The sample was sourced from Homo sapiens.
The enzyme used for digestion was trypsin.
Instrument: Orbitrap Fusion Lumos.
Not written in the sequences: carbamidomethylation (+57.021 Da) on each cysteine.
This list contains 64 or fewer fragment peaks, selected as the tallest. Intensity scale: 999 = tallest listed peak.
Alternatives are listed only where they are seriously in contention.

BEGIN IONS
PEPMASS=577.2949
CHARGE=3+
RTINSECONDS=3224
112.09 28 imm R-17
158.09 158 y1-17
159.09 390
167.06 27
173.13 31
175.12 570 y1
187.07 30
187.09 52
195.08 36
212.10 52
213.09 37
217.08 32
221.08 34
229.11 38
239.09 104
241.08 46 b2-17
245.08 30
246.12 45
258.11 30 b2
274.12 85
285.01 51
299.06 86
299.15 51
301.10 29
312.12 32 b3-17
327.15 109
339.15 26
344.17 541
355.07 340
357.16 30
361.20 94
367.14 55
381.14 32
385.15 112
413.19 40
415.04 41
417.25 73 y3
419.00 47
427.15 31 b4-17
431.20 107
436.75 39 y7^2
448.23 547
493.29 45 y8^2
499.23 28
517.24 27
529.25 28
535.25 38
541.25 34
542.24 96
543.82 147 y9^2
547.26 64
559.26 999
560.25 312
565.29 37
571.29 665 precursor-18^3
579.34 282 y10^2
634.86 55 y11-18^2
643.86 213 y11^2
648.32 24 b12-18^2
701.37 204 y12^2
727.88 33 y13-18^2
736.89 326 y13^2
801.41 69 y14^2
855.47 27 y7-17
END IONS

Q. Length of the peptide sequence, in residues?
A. Peptide length = 15 residues.

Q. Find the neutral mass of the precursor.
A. Take the m/z, subtract 1.00728, multiply what remains by 3, and you get 1728.863 Da.

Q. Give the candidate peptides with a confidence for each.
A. QEADEATLARLDLER (99%)

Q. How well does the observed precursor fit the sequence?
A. Since the calculated m/z is 577.2954, the error works out to -0.8 ppm.

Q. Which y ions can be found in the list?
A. y1, y3, y7, y8, y9, y10, y11, y12, y13 and y14.